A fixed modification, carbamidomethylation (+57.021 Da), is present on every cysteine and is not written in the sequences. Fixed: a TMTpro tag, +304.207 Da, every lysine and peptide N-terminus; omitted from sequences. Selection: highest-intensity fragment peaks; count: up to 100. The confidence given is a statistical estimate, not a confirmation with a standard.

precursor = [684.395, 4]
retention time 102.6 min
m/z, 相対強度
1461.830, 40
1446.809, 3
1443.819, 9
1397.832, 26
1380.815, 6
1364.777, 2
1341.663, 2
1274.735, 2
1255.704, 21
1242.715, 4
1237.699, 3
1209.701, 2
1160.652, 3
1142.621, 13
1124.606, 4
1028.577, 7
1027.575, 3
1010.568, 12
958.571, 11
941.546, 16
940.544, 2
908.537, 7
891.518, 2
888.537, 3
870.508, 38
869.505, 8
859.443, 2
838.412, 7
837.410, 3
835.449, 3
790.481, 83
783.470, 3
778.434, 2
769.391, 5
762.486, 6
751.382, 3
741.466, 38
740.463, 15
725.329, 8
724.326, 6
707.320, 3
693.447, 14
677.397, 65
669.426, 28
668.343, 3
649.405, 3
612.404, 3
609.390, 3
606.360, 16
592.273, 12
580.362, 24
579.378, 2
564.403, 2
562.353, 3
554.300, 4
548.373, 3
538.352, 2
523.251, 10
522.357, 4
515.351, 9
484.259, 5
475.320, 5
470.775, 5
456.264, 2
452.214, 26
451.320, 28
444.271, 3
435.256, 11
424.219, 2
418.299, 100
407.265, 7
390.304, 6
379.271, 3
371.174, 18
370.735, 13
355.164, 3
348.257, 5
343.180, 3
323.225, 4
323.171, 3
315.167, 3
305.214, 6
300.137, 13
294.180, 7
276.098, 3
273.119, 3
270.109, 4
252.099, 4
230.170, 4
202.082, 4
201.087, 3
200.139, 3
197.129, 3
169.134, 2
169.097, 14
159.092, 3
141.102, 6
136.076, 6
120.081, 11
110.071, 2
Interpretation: IGMAIPAMAIPPVIM(ox)NTLEK (99%)
PTMs: oxidation on M15
Monoisotopic mass: 2733.5492 Da
Explained intensity: 54%
Backbone bonds with an ion: 13 of 19
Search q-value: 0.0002
Protein: Sideroflexin-3 (Sfxn3, Q9JHY2)
Residues: 233-252
Taxon: Rattus norvegicus
Precursor neutral mass: 2733.551 Da
Marked peaks: int PA-CO 141.102, int PA 169.097, int PV-CO 169.134, int PV 197.129, int PPV 294.180, int PAM 300.137, whole tag 305.214, int PAMA 371.174, a1 390.304, int IPPV 407.265, b1 418.299, y1 451.320, b2 475.320, int PAMAI 484.259, int PPVIM(ox) 554.300, y2-H2O 562.353, y2 580.362, b3 606.360, a4 649.405, int PPVIM(ox)N 668.343, b4 677.397, y3 693.447, a5 762.486, b5 790.481, y5-NH3 891.518, y5 908.537, b7 958.571, b9 1160.652, y9 1364.777, y10-CH4SO 1397.832, y10-H2O 1443.819, y10 1461.830

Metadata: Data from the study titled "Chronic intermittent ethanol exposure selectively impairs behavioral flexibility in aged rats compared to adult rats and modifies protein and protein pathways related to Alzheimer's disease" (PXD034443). Sample source (organism): Rattus norvegicus. Sample details: material: hippocampus; time: young adult (8 weeks old at start); tmt mix: ethanol gavage and water gavage rats; fraction: 22. The protein sample was treated with trypsin for digestion. The instrument in this experiment was Q Exactive HF.